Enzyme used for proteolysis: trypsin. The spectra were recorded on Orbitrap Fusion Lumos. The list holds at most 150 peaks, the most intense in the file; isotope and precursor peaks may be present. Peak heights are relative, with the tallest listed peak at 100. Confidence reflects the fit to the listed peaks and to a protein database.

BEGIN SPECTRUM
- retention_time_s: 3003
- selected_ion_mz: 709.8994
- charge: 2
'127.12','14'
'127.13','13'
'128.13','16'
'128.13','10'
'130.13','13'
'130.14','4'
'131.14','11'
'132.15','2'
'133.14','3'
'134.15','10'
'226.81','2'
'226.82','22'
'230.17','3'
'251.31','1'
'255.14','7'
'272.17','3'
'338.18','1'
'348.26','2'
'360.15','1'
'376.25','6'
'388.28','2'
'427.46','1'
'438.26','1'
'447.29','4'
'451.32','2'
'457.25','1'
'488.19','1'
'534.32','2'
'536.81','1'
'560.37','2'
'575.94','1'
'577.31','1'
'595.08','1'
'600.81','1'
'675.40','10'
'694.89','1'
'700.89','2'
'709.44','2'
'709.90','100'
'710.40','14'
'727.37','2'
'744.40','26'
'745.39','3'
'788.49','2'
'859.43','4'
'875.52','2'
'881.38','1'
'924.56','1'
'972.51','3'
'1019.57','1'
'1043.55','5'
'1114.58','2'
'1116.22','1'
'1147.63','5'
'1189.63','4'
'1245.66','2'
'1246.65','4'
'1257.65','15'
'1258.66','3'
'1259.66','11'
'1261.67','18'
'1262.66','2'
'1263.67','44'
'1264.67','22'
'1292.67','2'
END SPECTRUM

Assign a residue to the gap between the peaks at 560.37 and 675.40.
The separation is 115.03, consistent with aspartate (D) at residue mass 115.03.

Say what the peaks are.
709.90: precursor²⁺, 744.40: y7, 128.13: reporter, 710.40: precursor²⁺+i, 127.12: reporter, 127.13: reporter, 130.13: reporter, 131.14: reporter, 128.13: reporter, 134.15: reporter, 675.40: b4, 255.14: y2-NH3, 376.25: b1, 1043.55: y10, 1147.63: b9, 130.14: reporter, 859.43: y8, 447.29: b2, 272.17: y2, 972.51: y9, 133.14: reporter, 700.89: precursor-H2O²⁺, 560.37: b3, 132.15: reporter, 875.52: b6, 788.49: b5, 727.37: y7-NH3, 348.26: a1, 1019.57: b8, 457.25: y4, 360.15: internal SSGQ

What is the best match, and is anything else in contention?
[TMTpro]-AAIDLSSGQPR - very strong

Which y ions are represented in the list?
y2, y4, y7, y8, y9 and y10.

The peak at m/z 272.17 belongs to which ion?
Ion: y2. m/z: 272.17. Corresponds to the last 2 residues (PR), charge 1+.